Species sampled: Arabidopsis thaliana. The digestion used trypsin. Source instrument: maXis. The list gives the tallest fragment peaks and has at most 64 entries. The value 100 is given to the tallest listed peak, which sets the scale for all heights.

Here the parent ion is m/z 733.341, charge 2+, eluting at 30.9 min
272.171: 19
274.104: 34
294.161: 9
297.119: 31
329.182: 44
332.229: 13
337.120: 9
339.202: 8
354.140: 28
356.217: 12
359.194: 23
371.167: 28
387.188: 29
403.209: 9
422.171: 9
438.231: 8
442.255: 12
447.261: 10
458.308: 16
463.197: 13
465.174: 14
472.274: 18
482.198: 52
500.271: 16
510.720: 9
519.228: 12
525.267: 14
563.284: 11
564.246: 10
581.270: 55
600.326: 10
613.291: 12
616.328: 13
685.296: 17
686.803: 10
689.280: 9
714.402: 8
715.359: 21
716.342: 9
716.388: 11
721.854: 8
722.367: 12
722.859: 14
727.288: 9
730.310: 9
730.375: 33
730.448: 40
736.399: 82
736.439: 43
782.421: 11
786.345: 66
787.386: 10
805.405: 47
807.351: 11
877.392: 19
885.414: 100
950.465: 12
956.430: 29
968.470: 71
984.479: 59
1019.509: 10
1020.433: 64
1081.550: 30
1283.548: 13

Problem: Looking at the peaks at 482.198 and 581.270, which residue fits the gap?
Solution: It works out to 99.072, which fits valine (V) (residue mass 99.068).

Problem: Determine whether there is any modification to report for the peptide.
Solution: Yes. The peptide carries the following: cyclisation to pyroglutamate on the N-terminus and carbamidomethylation on C9.

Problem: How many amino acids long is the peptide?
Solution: 14 residues long.

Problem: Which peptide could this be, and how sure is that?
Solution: [Gln->pyro-Glu]-QGQGQVVTC[Carbamidomethyl]SGAYK
How sure: confident, 99%

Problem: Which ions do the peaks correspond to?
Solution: 438.231 is y4 | 525.267 is y5 | 685.296 is y6 | 786.345 is y7 | 885.414 is y8 | 984.479 is y9 | 297.119 is b3 | 354.140 is b4 | 482.198 is b5 | 581.270 is b6 | 465.174 is b5-NH3 | 564.246 is b6-NH3 | 371.167 is internal GQGQ

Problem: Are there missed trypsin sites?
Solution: None.